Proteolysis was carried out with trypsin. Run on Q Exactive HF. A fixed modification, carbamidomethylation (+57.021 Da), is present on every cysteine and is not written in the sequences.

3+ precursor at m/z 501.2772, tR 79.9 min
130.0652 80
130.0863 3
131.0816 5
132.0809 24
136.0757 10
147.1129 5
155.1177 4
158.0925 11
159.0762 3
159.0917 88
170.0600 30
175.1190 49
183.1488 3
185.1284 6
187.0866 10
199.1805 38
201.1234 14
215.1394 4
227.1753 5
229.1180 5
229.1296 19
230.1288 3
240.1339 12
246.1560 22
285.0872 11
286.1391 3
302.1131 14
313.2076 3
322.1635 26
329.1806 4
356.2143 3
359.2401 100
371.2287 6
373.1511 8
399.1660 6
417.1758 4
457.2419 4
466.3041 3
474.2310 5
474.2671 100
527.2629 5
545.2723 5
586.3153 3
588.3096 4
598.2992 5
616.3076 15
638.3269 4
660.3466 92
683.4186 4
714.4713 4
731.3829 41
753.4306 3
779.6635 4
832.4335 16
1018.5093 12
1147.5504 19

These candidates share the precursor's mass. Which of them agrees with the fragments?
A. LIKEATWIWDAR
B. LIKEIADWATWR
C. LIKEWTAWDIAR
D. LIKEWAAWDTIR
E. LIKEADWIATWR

Best fit: C
Matched b and y ion counts: 8 for A, 5 for B, 11 for C, 6 for D and 7 for E.

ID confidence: very strong
Fragment ions: [(158.0925, "y1-NH3"), (159.0917, "immonium W"), (175.1190, "y1"), (185.1284, "int. IA"), (199.1805, "a2"), (201.1234, "int. DI-CO"), (227.1753, "b2"), (229.1180, "int. DI"), (229.1296, "y2-NH3"), (246.1560, "y2"), (302.1131, "int. WD"), (322.1635, "y5-NH3^2"), (359.2401, "y3"), (371.2287, "int. IKE"), (373.1511, "int. AWD"), (399.1660, "int. EWT-H2O"), (417.1758, "int. EWT"), (457.2419, "y4-NH3"), (466.3041, "b4-H2O"), (474.2671, "y4"), (545.2723, "int. KEWT"), (638.3269, "y10^2"), (660.3466, "y5"), (731.3829, "y6"), (753.4306, "b6-H2O"), (832.4335, "y7"), (1018.5093, "y8"), (1147.5504, "y9")]